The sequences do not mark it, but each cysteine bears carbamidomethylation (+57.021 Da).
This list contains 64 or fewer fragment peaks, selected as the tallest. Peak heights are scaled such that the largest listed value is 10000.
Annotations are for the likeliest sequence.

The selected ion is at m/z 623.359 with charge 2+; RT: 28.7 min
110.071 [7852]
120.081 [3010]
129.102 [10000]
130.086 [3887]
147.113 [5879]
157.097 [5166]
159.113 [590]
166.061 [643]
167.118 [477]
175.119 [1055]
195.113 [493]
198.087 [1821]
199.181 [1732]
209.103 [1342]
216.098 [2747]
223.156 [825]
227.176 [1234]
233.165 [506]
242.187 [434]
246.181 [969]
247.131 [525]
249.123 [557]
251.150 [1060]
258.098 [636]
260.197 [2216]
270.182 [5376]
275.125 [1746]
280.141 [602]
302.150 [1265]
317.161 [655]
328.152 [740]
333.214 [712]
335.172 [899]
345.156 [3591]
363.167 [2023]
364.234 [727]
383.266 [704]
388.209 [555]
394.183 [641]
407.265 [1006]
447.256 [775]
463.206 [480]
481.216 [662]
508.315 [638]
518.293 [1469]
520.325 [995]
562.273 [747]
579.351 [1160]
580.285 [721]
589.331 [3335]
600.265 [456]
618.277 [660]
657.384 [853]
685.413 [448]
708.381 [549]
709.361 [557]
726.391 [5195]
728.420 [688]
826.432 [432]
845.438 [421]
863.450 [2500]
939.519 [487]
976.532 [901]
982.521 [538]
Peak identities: 129.102 -> a1; 110.071 -> imm(H); 147.113 -> y1; 270.182 -> b2; 726.391 -> y7; 157.097 -> b1; 130.086 -> y1-NH3; 589.331 -> y6; 863.450 -> y8; 275.125 -> int. HH; 199.181 -> int. LL-CO; 518.293 -> y5; 209.103 -> int. HA; 227.176 -> int. LL; 251.150 -> int. LH; 520.325 -> b4; 246.181 -> y2; 976.532 -> y9; 657.384 -> b5; 223.156 -> int. LH-CO; 447.256 -> y4; 364.234 -> int. LLH; 333.214 -> y3; 383.266 -> b3; 728.420 -> b6; 394.183 -> int. HAAN; 280.141 -> int. HAA; 709.361 -> y7-NH3; 388.209 -> int. LHH; 708.381 -> y7-H2O; 982.521 -> b9-H2O; 247.131 -> int. HH-CO; 242.187 -> a2; 845.438 -> y8-H2O
Match: (carb)-ILLHHAANSVK
Confidence: near certain
Modifications: carbamylation on the N-terminus
Formula: C55H92N18O15
Theoretical neutral mass: 1244.6990 Da
Share of listed intensity explained: 69%
Organism: Homo sapiens

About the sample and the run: Source species: Homo sapiens. Cleavage enzyme: trypsin. Method used for fragmentation: HCD.